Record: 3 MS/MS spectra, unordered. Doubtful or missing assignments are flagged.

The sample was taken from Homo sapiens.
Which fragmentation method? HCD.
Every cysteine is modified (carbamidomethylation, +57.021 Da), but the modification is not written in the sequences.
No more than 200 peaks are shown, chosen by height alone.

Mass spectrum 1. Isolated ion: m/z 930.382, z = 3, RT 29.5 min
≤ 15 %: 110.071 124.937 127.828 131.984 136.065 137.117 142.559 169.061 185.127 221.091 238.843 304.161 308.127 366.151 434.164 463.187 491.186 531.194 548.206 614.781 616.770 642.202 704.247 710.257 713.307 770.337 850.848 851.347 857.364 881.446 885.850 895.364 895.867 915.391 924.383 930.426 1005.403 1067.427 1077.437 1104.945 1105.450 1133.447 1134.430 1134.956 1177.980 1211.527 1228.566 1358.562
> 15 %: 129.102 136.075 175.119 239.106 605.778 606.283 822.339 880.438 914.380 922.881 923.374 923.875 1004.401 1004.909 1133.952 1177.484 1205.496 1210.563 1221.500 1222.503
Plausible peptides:
1) (ac)-SSYGSGGGSYGSGGGGGGHGSYGSGSSSGGYR [probable]
Modifications: acetylation on the N-terminus; Bond coverage: 15 of 31
Peak annotations: 110.071 [imm H] | 136.075 [imm Y] | 175.119 [y1] | 221.091 [int. YG] | 713.307 [y7] | 770.337 [y8] | 822.339 [y19++] | 850.848 [y20++] | 851.347 [y20++ isotope] | 857.364 [y9] | 885.850 [y21-NH3++] | 914.380 [y10] | 915.391 [y10 isotope] | 922.881 [y22++] | 1004.401 [y23++] | 1004.909 [y23++ isotope] | 1005.403 [y23++ 2nd isotope] | 1067.427 [y25-H2O++] | 1077.437 [y11] | 1104.945 [y26++] | 1105.450 [y26++ isotope] | 1133.447 [y27++] | 1133.952 [y27++ isotope] | 1205.496 [y29++] | 1221.500 [y13] | 1222.503 [y13 isotope] | 1358.562 [y14]

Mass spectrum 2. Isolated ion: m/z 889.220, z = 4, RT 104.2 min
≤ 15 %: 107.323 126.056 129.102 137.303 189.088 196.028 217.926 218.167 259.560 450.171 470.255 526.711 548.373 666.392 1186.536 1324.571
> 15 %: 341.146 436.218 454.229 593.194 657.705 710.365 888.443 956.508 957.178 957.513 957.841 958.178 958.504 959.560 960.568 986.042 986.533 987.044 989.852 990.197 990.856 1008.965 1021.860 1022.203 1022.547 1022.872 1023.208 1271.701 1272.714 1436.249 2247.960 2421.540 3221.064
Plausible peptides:
1) STTSLPPPPPSHPASQPPLPASHPSQPPVPSLPPR as its M+1 isotope [uncertain]
Peak annotations: 189.088 [b2] | 470.255 [y13+++] | 657.705 [y19+++] | 666.392 [y6] | 957.178 [y28+++] | 957.513 [b10-H2O] | 959.560 [y9] | 960.568 [y9 isotope] | 986.042 [y19++] | 1021.860 [y30+++] | 1022.203 [y30+++ isotope] | 1271.701 [y12] | 1272.714 [y12 isotope]

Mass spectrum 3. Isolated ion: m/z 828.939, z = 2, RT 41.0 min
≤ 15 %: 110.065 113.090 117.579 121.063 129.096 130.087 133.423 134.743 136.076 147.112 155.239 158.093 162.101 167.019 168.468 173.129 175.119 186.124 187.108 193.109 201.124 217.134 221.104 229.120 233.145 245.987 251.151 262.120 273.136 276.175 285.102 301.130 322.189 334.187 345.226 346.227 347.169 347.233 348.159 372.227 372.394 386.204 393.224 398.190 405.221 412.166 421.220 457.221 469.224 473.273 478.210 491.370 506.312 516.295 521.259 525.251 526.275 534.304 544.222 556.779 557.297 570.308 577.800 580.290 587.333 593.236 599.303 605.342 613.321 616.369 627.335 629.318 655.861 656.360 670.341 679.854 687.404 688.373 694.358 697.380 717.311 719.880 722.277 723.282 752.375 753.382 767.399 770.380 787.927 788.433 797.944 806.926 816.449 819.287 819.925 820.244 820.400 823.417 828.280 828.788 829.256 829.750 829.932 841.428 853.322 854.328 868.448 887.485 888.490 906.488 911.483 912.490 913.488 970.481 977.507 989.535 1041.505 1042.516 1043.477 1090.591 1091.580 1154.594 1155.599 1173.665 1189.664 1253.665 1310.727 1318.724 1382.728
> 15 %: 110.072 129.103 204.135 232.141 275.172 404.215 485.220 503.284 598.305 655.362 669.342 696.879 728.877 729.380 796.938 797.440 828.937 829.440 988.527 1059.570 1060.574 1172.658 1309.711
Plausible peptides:
1) TVM(ox)HLATAEALVEAGK [secure]
Modifications: oxidation on M3; Bond coverage: 14 of 15
Peak annotations: 110.072 [imm H] | 129.103 [y1-H2O] | 130.087 [y1-NH3] | 147.112 [y1] | 173.129 [a2] | 186.124 [y2-H2O] | 187.108 [y2-NH3] | 201.124 [b2] | 204.135 [y2] | 229.120 [int. VE] | 251.151 [int. HL] | 275.172 [y3] | 276.175 [y3 isotope] | 285.102 [int. M(ox)H] | 322.189 [int. HLA] | 348.159 [b3] | 386.204 [y4-H2O] | 398.190 [int. M(ox)HL] | 404.215 [y4] | 405.221 [y4 isotope] | 421.220 [b8++] | 457.221 [a4] | 469.224 [int. M(ox)HLA] | 485.220 [b4] | 503.284 [y5] | 521.259 [b10++] | 534.304 [b5-CH4SO] | 570.308 [a5] | 577.800 [b11++] | 580.290 [b5-H2O] | 598.305 [b5] | 599.303 [b5 isotope] | 605.342 [b6-CH4SO] | 616.369 [y6] | 627.335 [b12++] | 655.362 [y13++] | 655.861 [y13++ isotope] | 656.360 [y13++ 2nd isotope] | 669.342 [b6] | 670.341 [b6 isotope] | 687.404 [y7] | 696.879 [y14-CH4SO++] | 697.380 [y14-CH4SO++ isotope] | 719.880 [y14-H2O++] | 728.877 [y14++] | 729.380 [y14++ isotope] | 752.375 [b7-H2O] | 753.382 [b7-H2O isotope] | 770.380 [b7] | 796.938 [parent-CH4SO++] | 797.440 [parent-CH4SO++ isotope] | 797.944 [parent-CH4SO++ 2nd isotope] | 816.449 [y8] | 819.925 [parent-H2O++] | 823.417 [b8-H2O] | 828.937 [parent++] | 829.440 [parent++ isotope] | 841.428 [b8] | 887.485 [y9] | 888.490 [y9 isotope] | 970.481 [b9] | 977.507 [b10-CH4SO] | 988.527 [y10] | 989.535 [y10 isotope] | 1041.505 [b10] | 1042.516 [b10 isotope] | 1059.570 [y11] | 1060.574 [y11 isotope] | 1090.591 [b11-CH4SO] | 1154.594 [b11] | 1155.599 [b11 isotope] | 1172.658 [y12] | 1173.665 [y12 isotope] | 1189.664 [b12-CH4SO] | 1253.665 [b12] | 1309.711 [y13]